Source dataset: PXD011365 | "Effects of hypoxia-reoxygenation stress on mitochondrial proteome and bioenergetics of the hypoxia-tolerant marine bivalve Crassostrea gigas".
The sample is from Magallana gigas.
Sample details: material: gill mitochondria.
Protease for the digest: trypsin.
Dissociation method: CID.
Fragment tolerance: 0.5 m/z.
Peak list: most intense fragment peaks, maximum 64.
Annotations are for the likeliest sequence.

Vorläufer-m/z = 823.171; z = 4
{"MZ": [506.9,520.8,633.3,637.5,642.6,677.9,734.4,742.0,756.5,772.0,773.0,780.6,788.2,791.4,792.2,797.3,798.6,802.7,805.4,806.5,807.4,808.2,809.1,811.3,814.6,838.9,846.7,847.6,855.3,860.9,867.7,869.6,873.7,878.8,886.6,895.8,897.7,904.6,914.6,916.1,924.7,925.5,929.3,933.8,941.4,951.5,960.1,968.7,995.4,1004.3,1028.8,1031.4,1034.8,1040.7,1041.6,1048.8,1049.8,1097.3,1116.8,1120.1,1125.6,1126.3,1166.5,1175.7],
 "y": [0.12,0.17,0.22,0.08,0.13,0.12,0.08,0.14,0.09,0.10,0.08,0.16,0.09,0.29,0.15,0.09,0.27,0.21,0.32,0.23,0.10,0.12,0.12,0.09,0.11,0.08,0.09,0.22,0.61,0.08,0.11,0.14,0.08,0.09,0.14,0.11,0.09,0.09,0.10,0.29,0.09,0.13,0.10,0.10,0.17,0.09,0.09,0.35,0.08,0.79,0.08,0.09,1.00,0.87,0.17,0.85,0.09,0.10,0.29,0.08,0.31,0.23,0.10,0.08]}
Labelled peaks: y14++ 855.3, y16++ +NL 968.7, y17++ +A 1004.3, y20++ +GSV 1125.6, b8 941.4, b9++ +V 520.8, b13++ 677.9, b15++ +NL 791.4, b17++ +IL 904.6, b28+++ 1048.8, y27+++ or b9 1040.7
Possible identities:
1. AVEDFHNQVGSVANLILDEFRDQFGDLLK	fairly confident
PTMs: none
Formula: C147H225N39O47
Monoisotopic mass: 3288.6415 Da
Intensity explained: 37%
Bonds covered: 7 of 28
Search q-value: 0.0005
Order taken from the database: A1-Q8, G10-V12, N14-L15, D18-L28